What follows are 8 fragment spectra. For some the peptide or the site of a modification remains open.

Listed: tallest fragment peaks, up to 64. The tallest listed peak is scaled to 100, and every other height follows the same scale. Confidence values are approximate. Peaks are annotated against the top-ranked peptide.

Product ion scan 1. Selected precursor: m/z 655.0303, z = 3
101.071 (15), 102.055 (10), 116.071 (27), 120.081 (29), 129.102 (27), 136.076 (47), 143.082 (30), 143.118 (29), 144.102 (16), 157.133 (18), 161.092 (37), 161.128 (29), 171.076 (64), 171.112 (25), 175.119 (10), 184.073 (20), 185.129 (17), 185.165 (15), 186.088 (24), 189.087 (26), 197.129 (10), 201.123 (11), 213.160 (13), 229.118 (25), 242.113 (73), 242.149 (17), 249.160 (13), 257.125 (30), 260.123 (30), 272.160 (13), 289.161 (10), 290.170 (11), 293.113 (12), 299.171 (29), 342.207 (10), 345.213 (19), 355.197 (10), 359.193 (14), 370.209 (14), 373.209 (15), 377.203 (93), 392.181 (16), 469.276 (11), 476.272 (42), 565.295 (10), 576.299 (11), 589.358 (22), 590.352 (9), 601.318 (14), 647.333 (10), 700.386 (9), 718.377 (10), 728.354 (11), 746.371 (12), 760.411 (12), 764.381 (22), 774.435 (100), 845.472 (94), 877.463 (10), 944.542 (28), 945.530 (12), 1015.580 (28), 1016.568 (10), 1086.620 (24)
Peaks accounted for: 101.071 immonium Q, 102.055 immonium E, 136.076 immonium Y, 143.082 AA internal, 143.118 y1-H2O, 144.102 y1-NH3, 157.133 AI-CO internal, 161.092 a2, 161.128 y1, 171.076 b2-H2O, 171.112 AV internal, 185.129 AI internal, 185.165 IV-CO internal, 186.088 GQ internal, 189.087 b2, 201.123 VE-CO internal, 213.160 IV internal, 229.118 VE internal, 242.113 b3-H2O, 242.149 QL internal, 257.125 AGQ internal, 260.123 b3, 272.160 y2-H2O, 290.170 y2, 293.113 EY internal, 299.171 GQL internal, 345.213 a4, 355.197 b4-H2O, 359.193 y3-H2O, 370.209 AGQL internal, 373.209 b4, 377.203 y3, 392.181 VEY internal, 476.272 y4, 589.358 y5, 601.318 b6, 700.386 y6-NH3, 746.371 b7-H2O, 764.381 b7, 774.435 y7, 845.472 y8, 877.463 b8, 944.542 y9, 1015.580 y10, 1086.620 y11
Putative IDs:
- STAIVEYIAAVAGQLVSEK[Methyl] (prob. 60%)
- STAIVEYIAAVAGQLVSE[Methyl]K (prob. 30%)
The fragments leave the site open.
Organism: Neurospora crassa; Neutral mass: 1962.069 Da

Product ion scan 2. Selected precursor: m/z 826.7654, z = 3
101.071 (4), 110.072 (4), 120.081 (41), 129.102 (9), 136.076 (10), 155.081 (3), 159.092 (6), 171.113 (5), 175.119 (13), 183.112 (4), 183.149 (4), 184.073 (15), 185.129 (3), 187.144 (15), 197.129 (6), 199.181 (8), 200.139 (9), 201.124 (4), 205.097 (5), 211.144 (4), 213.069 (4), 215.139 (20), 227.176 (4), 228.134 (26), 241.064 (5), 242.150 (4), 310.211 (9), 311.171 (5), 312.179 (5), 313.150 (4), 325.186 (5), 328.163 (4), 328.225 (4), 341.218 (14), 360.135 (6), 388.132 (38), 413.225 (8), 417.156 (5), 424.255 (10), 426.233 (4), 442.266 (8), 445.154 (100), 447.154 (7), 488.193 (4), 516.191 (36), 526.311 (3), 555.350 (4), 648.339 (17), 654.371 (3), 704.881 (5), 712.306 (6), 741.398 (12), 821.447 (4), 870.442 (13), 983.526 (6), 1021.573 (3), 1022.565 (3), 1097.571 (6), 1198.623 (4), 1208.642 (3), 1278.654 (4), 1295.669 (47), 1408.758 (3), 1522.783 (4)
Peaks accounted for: 101.071 immonium Q, 110.072 immonium H, 120.081 immonium F, 175.119 y1, 183.149 LP-CO internal, 185.129 AI internal, 187.144 IT-CO internal, 197.129 IT-H2O internal, 199.181 II-CO internal, 200.139 IN-CO internal, 205.097 FG internal, 211.144 LP internal, 213.069 a2, 215.139 IT internal, 227.176 II internal, 228.134 IN internal, 241.064 b2, 242.150 QI internal, 310.211 ITI-H2O internal, 312.179 y2, 313.150 PTN internal, 325.186 NLP internal, 328.225 ITI internal, 341.218 IIN internal, 360.135 a3, 388.132 b3, 413.225 y3, 417.156 a4, 426.233 NLPT internal, 442.266 TIIN internal, 445.154 b4, 488.193 a5, 516.191 b5, 526.311 y4, 648.339 y11 2+, 654.371 y5, 704.881 y12 2+, 712.306 b7-H2O, 741.398 y6, 870.442 y7, 983.526 y8, 1097.571 y9, 1198.623 y10, 1278.654 y11-NH3, 1295.669 y11, 1408.758 y12
Putative IDs:
- C[Pyro-carbamidomethyl]PFGAITIINLPTNLESQITHR (prob. 75%)
Neutral mass: 2477.274 Da

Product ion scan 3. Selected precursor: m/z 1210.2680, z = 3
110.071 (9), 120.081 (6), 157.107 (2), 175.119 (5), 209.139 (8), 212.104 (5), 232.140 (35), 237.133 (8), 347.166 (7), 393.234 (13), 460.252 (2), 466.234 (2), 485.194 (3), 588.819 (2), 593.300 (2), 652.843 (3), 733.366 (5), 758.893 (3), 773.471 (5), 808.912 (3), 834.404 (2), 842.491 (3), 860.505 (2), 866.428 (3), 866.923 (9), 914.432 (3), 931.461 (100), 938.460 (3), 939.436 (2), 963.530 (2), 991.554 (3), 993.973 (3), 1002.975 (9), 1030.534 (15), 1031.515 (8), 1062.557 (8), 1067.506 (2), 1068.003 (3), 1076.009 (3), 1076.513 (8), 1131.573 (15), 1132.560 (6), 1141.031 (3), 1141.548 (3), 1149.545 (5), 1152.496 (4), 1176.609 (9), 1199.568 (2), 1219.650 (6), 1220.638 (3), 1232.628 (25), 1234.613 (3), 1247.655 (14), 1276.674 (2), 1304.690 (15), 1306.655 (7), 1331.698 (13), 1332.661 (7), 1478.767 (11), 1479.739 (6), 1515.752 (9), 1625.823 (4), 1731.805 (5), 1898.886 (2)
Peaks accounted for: 110.071 immonium H, 120.081 immonium F, 157.107 y1-H2O, 175.119 y1, 209.139 a2, 212.104 PN internal, 232.140 y2, 237.133 b2, 347.166 y3, 393.234 b3, 460.252 y4, 466.234 y8 2+, 485.194 PNTN[Deamidated]G internal, 588.819 b11 2+, 652.843 b13 2+, 733.366 y6, 773.471 b7, 808.912 b16 2+, 834.404 y7, 842.491 b8-H2O, 860.505 b8, 866.428 b17 2+, 914.432 y8-NH3, 931.461 y8, 938.460 b19 2+, 991.554 b9, 993.973 b20-NH3 2+, 1030.534 y9, 1067.506 b21-NH3 2+, 1068.003 b21-NH3 2+ 13C, 1076.009 b21 2+, 1076.513 b21 2+ 13C, 1131.573 y10, 1141.031 b22-NH3 2+, 1149.545 b22 2+, 1176.609 b11, 1232.628 y11, 1247.655 b12, 1304.690 b13, 1331.698 y12, 1478.767 y13, 1625.823 y14
Putative IDs:
- HVRPGLLSMANAGPNTN[Deamidated]GSQFFVTTVPTSWLDGR (prob. 85%)
- HVRPGLLSMANAGPN[Deamidated]TNGSQFFVTTVPTSWLDGR (prob. 15%)
The fragments leave the site open.
Elemental formula: C160H246N46O49S; Matched intensity: 78%; Organism: Neurospora crassa; Neutral mass: 3627.782 Da

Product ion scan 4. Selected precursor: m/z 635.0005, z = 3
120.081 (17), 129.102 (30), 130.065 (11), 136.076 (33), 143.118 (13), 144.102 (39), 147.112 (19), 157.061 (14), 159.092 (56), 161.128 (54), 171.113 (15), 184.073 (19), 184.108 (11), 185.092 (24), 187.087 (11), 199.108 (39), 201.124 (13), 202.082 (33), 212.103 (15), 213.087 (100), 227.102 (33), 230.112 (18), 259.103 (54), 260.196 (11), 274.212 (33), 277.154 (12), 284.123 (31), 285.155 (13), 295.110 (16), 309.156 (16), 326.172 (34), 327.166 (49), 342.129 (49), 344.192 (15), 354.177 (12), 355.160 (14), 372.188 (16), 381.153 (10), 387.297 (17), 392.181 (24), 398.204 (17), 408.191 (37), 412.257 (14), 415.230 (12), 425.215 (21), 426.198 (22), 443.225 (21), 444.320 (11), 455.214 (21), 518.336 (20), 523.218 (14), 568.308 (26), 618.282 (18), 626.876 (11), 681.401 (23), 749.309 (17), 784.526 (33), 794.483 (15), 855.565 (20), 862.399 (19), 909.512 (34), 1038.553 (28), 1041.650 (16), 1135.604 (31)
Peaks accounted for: none
Putative IDs: unidentified
Neutral mass: 1901.980 Da

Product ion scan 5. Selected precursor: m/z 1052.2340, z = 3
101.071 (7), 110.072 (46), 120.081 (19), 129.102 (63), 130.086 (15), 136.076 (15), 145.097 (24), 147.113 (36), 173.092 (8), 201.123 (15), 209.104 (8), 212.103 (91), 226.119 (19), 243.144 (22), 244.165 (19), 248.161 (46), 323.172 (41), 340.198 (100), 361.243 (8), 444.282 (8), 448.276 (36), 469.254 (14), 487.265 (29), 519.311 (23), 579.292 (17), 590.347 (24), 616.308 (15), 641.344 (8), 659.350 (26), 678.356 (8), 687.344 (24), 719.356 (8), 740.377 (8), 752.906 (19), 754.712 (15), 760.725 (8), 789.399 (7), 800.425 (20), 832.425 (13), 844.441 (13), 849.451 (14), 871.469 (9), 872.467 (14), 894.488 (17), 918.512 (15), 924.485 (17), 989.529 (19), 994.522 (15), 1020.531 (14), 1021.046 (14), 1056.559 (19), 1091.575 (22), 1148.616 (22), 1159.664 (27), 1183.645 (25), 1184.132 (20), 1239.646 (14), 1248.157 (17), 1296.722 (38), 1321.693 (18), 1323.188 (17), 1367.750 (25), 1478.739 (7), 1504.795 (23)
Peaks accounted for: 110.072 immonium H, 120.081 immonium F, 129.102 y1-H2O, 130.086 y1-NH3, 145.097 a2, 147.113 y1, 173.092 b2, 201.123 SL internal, 209.104 AH internal, 212.103 PN internal, 243.144 NK internal, 248.161 y2, 340.198 PNK internal, 361.243 y3, 448.276 y4, 487.265 PNKF internal, 519.311 y5, 590.347 y6, 616.308 PNKFE internal, 641.344 b6-H2O, 659.350 b6, 687.344 PNKFEA internal, 719.356 b14 2+, 752.906 y15 2+, 894.488 y18 2+, 918.512 y9, 1020.531 y20 2+, 1091.575 y22 2+, 1159.664 y12, 1183.645 y24 2+, 1239.646 y25-NH3 2+, 1248.157 y25 2+, 1296.722 y13, 1321.693 y26 2+, 1367.750 y14, 1504.795 y15
Putative IDs:
- TAPNKFEALAAHDALVHAHGALNTLAASLTK isolated at M+1 (prob. 99%)
Elemental formula: C140H225N41O42; Matched intensity: 70%; Organism: Neurospora crassa; Neutral mass: 3153.680 Da (M+1 peak)

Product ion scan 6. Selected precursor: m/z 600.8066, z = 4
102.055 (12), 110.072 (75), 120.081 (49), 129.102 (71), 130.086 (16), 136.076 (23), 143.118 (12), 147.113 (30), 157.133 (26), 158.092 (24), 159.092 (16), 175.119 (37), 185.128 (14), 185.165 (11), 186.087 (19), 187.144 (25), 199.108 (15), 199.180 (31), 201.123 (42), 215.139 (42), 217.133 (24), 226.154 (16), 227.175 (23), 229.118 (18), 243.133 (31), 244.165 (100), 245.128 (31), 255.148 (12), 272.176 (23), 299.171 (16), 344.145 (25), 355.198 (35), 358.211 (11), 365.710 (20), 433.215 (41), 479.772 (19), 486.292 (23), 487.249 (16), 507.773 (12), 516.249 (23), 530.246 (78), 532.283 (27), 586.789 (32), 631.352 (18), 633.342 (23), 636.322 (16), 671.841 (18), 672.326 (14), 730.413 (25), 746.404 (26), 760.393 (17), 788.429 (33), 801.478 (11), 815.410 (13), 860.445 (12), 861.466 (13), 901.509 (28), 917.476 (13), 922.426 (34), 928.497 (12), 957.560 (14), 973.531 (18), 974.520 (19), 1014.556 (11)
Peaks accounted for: none
Putative IDs: not identified
Neutral mass: 2399.197 Da

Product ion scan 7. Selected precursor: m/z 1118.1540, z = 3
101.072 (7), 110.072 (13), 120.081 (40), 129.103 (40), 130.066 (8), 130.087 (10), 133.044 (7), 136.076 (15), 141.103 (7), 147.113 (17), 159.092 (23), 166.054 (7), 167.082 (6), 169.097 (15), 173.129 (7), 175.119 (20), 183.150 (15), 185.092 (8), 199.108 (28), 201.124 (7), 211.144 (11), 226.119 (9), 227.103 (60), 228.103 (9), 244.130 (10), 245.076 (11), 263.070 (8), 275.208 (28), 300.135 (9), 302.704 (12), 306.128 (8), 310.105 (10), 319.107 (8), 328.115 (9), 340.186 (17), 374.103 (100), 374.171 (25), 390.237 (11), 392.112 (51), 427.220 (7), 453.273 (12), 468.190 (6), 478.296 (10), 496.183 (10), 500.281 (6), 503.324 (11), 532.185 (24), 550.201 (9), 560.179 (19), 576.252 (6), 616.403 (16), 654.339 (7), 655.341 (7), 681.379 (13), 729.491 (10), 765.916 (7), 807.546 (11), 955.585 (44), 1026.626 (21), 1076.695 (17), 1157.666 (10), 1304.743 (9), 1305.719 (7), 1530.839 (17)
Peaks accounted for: 120.081 immonium F, 129.103 y1-H2O, 130.087 y1-NH3, 133.044 immonium C(cam), 136.076 immonium Y, 141.103 AP-CO internal, 147.113 y1, 159.092 immonium W, 169.097 AP internal, 199.108 PE-CO internal, 227.103 PE internal, 244.130 DK internal, 245.076 b2, 263.070 DM[Oxidation] internal, 275.208 y2, 328.115 b3-CH4SO, 340.186 PEI internal, 374.103 b3-H2O, 374.171 PEF internal, 390.237 y3, 392.112 b3, 453.273 PEIL internal, 478.296 y8 2+, 503.324 y4, 560.179 b4-H2O, 576.252 PEFMA internal, 616.403 y5, 681.379 PEILLD internal, 729.491 y6, 765.916 y13 2+, 955.585 y8, 1026.626 y9, 1157.666 y10, 1304.743 y11, 1530.839 y13
Putative IDs:
- EDM[Oxidation]WYGSTTSTFC[Carbamidomethyl]GT[Phospho]PEFMAPEILLDKK isolated at M+2 (prob. 40%)
- EDM[Oxidation]WYGS[Phospho]TTSTFC[Carbamidomethyl]GTPEFMAPEILLDKK isolated at M+2 (prob. 15%)
- EDM[Oxidation]WYGSTTS[Phospho]TFC[Carbamidomethyl]GTPEFMAPEILLDKK isolated at M+2 (prob. 10%)
- EDM[Oxidation]WYGSTTST[Phospho]FC[Carbamidomethyl]GTPEFMAPEILLDKK isolated at M+2 (prob. 5%)
The fragments leave the site open.
Neutral mass: 3351.440 Da (M+2 peak)

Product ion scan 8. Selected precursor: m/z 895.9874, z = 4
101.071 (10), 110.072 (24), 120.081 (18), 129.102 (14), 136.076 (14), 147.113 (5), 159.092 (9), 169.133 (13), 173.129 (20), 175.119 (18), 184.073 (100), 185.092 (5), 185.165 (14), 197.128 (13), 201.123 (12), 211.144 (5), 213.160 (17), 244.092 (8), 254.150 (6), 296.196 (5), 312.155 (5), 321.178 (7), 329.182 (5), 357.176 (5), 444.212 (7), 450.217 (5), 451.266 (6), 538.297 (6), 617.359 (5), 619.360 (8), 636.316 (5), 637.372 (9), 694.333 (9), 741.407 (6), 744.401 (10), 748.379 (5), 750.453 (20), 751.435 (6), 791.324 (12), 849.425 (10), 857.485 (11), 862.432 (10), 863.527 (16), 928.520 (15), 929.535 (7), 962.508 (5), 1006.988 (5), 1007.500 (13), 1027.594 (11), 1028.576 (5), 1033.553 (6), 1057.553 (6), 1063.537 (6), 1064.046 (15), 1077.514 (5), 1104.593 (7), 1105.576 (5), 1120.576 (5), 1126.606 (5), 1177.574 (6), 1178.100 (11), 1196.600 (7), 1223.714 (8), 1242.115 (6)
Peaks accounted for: 110.072 immonium H, 129.102 y1-H2O, 147.113 y1, 173.129 a2, 201.123 b2, 296.196 b3-H2O, 321.178 y3, 329.182 LTN internal, 450.217 y4, 451.266 b4, 538.297 b5, 619.360 b6-H2O, 637.372 b6, 744.401 b14-H2O 2+, 748.379 y7, 750.453 b7, 849.425 y8, 857.485 b16-H2O 2+, 863.527 b8, 962.508 y9, 1033.553 y10, 1104.593 y11
Putative IDs:
- SLIHSVLIPSLEESILHEDHILAALTNALESSK isolated at M+1 (prob. 90%)
Elemental formula: C159H263N41O52; Matched intensity: 32%; Organism: Neurospora crassa; Neutral mass: 3579.920 Da (M+1 peak)

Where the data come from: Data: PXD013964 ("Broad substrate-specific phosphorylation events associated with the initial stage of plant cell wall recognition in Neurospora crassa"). Biological source: Neurospora crassa. Proteins were subjected to digestion with trypsin. Spectra were acquired on Q Exactive.